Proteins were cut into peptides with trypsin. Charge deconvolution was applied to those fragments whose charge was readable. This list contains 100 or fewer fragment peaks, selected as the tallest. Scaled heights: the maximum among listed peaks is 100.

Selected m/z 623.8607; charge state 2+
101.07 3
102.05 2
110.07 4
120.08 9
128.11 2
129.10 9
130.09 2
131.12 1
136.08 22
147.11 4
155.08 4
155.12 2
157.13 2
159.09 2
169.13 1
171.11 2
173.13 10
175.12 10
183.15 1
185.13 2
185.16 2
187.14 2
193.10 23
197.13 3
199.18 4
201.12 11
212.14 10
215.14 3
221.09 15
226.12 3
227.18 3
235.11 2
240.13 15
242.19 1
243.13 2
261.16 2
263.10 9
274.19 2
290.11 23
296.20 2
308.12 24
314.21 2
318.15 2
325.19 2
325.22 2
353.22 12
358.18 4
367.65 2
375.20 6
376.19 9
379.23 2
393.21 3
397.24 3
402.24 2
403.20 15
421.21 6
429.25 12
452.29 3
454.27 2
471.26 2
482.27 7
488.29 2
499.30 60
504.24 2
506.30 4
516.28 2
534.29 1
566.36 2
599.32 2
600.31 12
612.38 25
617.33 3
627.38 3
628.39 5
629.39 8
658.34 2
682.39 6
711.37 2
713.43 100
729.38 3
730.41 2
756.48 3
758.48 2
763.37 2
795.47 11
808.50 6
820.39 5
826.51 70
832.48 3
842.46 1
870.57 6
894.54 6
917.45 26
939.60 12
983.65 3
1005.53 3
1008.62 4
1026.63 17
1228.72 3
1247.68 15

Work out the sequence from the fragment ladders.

With a charge of 2+, the precursor at m/z 623.8607 amounts to 1245.707 Da as a neutral molecule.

y ladder, starting at 19.018 for water plus a proton, read from the C-terminus:
y1 175.12: +156.10 = R
y2 274.19: +99.07 = V
y3 402.24: +128.05 = Q
y4 499.30: +97.06 = P
y5 612.38: +113.08 = L/I
y6 713.43: +101.05 = T
y7 826.51: +113.08 = L/I
y8 939.60: +113.09 = L/I
y9 1026.63: +87.03 = S
Remainder from the last y ion to MH+: 220.08 = a gap (could be G + Y, in either order)

With a proton (1.007) as the starting point, the b ladder from the N-terminus reads:
b2 221.09: +220.08 = a gap (could be G + Y, in either order)
b3 308.12: +87.03 = S
b4 421.21: +113.09 = L/I
b5 534.29: +113.08 = L/I

From these steps alone: {220.08}SLLTLPQVR. I and L are not distinguished.

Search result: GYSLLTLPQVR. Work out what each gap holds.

- GY: calculated 220.085, observed 220.08
Peptide mass: 1245.708 Da (calculated).

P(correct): 0.99
Fragment ions:
y1 +R 175.12
y2 +V 274.19
y3 +Q 402.24
y4 +P 499.30
y5 +L 612.38
y6 +T 713.43
y7 +L 826.51
y8 +L 939.60
y9 +S 1026.63
b2 +GY 221.09
b3 +S 308.12
b4 +L 421.21
b5 +L 534.29
y4-NH3 482.27
y7-H2O 808.50
y9-H2O 1008.62
b3-H2O 290.11
b4-H2O 403.20
b5-H2O 516.28
b6-H2O 617.33
b7-H2O 730.41
a2 193.10
a4 393.21
a5 506.30
int SL-CO 173.13
int LT-CO 187.14
int LT-H2O 197.13
int LL-CO 199.18
int SL 201.12
int LT 215.14
int PQ 226.12
int LL 227.18
int SLL-H2O 296.20
int SLL 314.21
int PQV 325.19
immonium Q 101.07
immonium Y 136.08